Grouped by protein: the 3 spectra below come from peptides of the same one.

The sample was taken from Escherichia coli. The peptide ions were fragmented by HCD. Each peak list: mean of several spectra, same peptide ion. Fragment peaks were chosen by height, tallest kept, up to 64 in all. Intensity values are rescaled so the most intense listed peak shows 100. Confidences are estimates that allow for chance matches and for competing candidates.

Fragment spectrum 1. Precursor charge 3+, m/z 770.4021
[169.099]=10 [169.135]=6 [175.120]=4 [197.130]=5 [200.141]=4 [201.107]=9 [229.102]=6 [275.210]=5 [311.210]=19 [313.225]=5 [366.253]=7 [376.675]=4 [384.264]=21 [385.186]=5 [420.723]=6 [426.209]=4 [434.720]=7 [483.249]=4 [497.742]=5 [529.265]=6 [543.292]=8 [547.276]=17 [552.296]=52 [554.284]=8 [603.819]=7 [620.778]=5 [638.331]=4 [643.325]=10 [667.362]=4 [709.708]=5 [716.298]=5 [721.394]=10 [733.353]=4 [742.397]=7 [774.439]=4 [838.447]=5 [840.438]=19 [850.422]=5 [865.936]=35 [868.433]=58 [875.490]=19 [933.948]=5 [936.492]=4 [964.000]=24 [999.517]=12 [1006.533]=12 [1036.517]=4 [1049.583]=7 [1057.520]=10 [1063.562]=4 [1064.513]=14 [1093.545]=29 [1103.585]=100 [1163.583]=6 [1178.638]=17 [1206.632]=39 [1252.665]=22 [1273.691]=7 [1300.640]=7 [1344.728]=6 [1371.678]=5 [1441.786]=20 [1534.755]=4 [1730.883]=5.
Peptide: ENSRGPQVPAGLPMTEEQLKK, high, 99%
What each peak is:
[169.099]=10 [int. PA] [169.135]=6 [int. VP-CO] [175.120]=4 [unassigned] [197.130]=5 [int. VP] [200.141]=4 [unassigned] [201.107]=9 [int. PM-CO] [229.102]=6 [int. PM] [275.210]=5 [y2] [311.210]=19 [unassigned] [313.225]=5 [unassigned] [366.253]=7 [unassigned] [376.675]=4 [b7-NH3++] [384.264]=21 [unassigned] [385.186]=5 [b7++] [420.723]=6 [unassigned] [426.209]=4 [b8-NH3++] [434.720]=7 [b8++] [483.249]=4 [b9++] [497.742]=5 [unassigned] [529.265]=6 [unassigned] [543.292]=8 [y9-H2O++] [547.276]=17 [b11++] [552.296]=52 [y9++] [554.284]=8 [unassigned] [603.819]=7 [b12++] [620.778]=5 [unassigned] [638.331]=4 [unassigned] [643.325]=10 [unassigned] [667.362]=4 [unassigned] [709.708]=5 [unassigned] [716.298]=5 [int. PMTEEQ] [721.394]=10 [y13++] [733.353]=4 [unassigned] [742.397]=7 [unassigned] [774.439]=4 [y6] [838.447]=5 [unassigned] [840.438]=19 [a8] [850.422]=5 [b8-H2O] [865.936]=35 [unassigned] [868.433]=58 [b8] [875.490]=19 [y7] [933.948]=5 [unassigned] [936.492]=4 [unassigned] [964.000]=24 [unassigned] [999.517]=12 [unassigned] [1006.533]=12 [y8] [1036.517]=4 [b10] [1049.583]=7 [unassigned] [1057.520]=10 [unassigned] [1063.562]=4 [unassigned] [1064.513]=14 [unassigned] [1093.545]=29 [b11] [1103.585]=100 [y9] [1163.583]=6 [unassigned] [1178.638]=17 [a12] [1206.632]=39 [b12] [1252.665]=22 [unassigned] [1273.691]=7 [y11] [1300.640]=7 [unassigned] [1344.728]=6 [y12] [1371.678]=5 [unassigned] [1441.786]=20 [y13] [1534.755]=4 [unassigned] [1730.883]=5 [unassigned].

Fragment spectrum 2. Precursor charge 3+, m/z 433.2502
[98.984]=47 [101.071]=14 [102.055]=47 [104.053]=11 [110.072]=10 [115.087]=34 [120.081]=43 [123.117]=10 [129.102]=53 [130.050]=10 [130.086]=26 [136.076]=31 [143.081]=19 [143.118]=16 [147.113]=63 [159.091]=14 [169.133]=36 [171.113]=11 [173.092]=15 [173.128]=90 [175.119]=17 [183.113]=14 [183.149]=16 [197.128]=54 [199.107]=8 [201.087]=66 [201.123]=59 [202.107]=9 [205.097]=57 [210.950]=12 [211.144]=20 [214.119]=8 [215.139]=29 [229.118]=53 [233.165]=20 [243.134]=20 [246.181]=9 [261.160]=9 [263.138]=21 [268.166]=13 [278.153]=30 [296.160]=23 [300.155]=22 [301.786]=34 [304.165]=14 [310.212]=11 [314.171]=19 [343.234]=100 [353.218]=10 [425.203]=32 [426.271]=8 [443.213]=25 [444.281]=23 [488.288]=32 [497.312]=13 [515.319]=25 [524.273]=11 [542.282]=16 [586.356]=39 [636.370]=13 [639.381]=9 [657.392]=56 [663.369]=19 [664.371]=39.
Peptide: ELAEVVAAATPVK, high, 99%
What each peak is:
[98.984]=47 [unassigned] [101.071]=14 [unassigned] [102.055]=47 [a1] [104.053]=11 [unassigned] [110.072]=10 [unassigned] [115.087]=34 [unassigned] [120.081]=43 [unassigned] [123.117]=10 [unassigned] [129.102]=53 [y1-H2O] [130.050]=10 [unassigned] [130.086]=26 [y1-NH3] [136.076]=31 [unassigned] [143.081]=19 [unassigned] [143.118]=16 [unassigned] [147.113]=63 [y1] [159.091]=14 [unassigned] [169.133]=36 [unassigned] [171.113]=11 [unassigned] [173.092]=15 [unassigned] [173.128]=90 [unassigned] [175.119]=17 [unassigned] [183.113]=14 [unassigned] [183.149]=16 [unassigned] [197.128]=54 [unassigned] [199.107]=8 [unassigned] [201.087]=66 [unassigned] [201.123]=59 [unassigned] [202.107]=9 [unassigned] [205.097]=57 [unassigned] [210.950]=12 [unassigned] [211.144]=20 [unassigned] [214.119]=8 [int. AAA] [215.139]=29 [a2] [229.118]=53 [unassigned] [233.165]=20 [unassigned] [243.134]=20 [b2] [246.181]=9 [y2] [261.160]=9 [unassigned] [263.138]=21 [unassigned] [268.166]=13 [unassigned] [278.153]=30 [unassigned] [296.160]=23 [b3-H2O] [300.155]=22 [int. AEV] [301.786]=34 [unassigned] [304.165]=14 [unassigned] [310.212]=11 [unassigned] [314.171]=19 [b3] [343.234]=100 [y3] [353.218]=10 [unassigned] [425.203]=32 [b4-H2O] [426.271]=8 [y4-H2O] [443.213]=25 [b4] [444.281]=23 [y4] [488.288]=32 [unassigned] [497.312]=13 [y5-H2O] [515.319]=25 [y5] [524.273]=11 [b5-H2O] [542.282]=16 [b5] [586.356]=39 [y6] [636.370]=13 [unassigned] [639.381]=9 [y7-H2O] [657.392]=56 [y7] [663.369]=19 [unassigned] [664.371]=39 [unassigned].

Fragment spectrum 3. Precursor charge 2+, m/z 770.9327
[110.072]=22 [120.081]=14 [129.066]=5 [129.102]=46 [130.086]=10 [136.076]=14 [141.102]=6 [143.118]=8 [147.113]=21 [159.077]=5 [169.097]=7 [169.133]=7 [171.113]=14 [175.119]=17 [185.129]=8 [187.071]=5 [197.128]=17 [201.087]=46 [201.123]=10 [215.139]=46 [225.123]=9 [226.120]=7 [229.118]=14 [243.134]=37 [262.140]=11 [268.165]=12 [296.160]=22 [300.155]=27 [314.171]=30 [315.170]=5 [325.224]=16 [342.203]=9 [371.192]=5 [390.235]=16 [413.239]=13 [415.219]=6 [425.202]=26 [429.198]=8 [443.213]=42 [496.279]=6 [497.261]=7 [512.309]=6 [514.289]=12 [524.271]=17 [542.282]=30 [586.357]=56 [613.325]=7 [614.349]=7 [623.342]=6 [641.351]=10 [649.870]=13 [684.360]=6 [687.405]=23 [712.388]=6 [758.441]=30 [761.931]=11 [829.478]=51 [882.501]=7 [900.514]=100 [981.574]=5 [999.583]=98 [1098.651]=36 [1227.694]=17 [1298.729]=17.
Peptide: ELAEVVAAATPVKDK, high, 99%
What each peak is:
[110.072]=22 [unassigned] [120.081]=14 [unassigned] [129.066]=5 [unassigned] [129.102]=46 [y1-H2O] [130.086]=10 [y1-NH3] [136.076]=14 [unassigned] [141.102]=6 [unassigned] [143.118]=8 [int. VA-CO] [147.113]=21 [y1] [159.077]=5 [unassigned] [169.097]=7 [unassigned] [169.133]=7 [int. PV-CO] [171.113]=14 [int. VA] [175.119]=17 [unassigned] [185.129]=8 [int. LA] [187.071]=5 [unassigned] [197.128]=17 [int. PV] [201.087]=46 [int. AE] [201.123]=10 [int. EV-CO] [215.139]=46 [a2] [225.123]=9 [b2-H2O] [226.120]=7 [unassigned] [229.118]=14 [int. EV] [243.134]=37 [b2] [262.140]=11 [y2] [268.165]=12 [unassigned] [296.160]=22 [b3-H2O] [300.155]=27 [int. AEV] [314.171]=30 [b3] [315.170]=5 [int. AAAT] [325.224]=16 [int. PVK] [342.203]=9 [unassigned] [371.192]=5 [unassigned] [390.235]=16 [y3] [413.239]=13 [int. LAEV] [415.219]=6 [a4] [425.202]=26 [b4-H2O] [429.198]=8 [unassigned] [443.213]=42 [b4] [496.279]=6 [unassigned] [497.261]=7 [unassigned] [512.309]=6 [unassigned] [514.289]=12 [a5] [524.271]=17 [b5-H2O] [542.282]=30 [b5] [586.357]=56 [y5] [613.325]=7 [unassigned] [614.349]=7 [y12++] [623.342]=6 [b6-H2O] [641.351]=10 [b6] [649.870]=13 [y13++] [684.360]=6 [unassigned] [687.405]=23 [y6] [712.388]=6 [b7] [758.441]=30 [y7] [761.931]=11 [precursor-H2O++] [829.478]=51 [y8] [882.501]=7 [y9-H2O] [900.514]=100 [y9] [981.574]=5 [y10-H2O] [999.583]=98 [y10] [1098.651]=36 [y11] [1227.694]=17 [y12] [1298.729]=17 [y13].

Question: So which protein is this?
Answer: Ribosomal RNA small subunit methyltransferase H (rsmH, P60390).

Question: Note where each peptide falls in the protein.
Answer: ELAEVVAAATPVK (182-194), ELAEVVAAATPVKDK (182-196), ENSRGPQVPAGLPMTEEQLKK (255-275).

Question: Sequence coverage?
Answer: Residues covered: 36; residues in the protein: 313; coverage: 12%.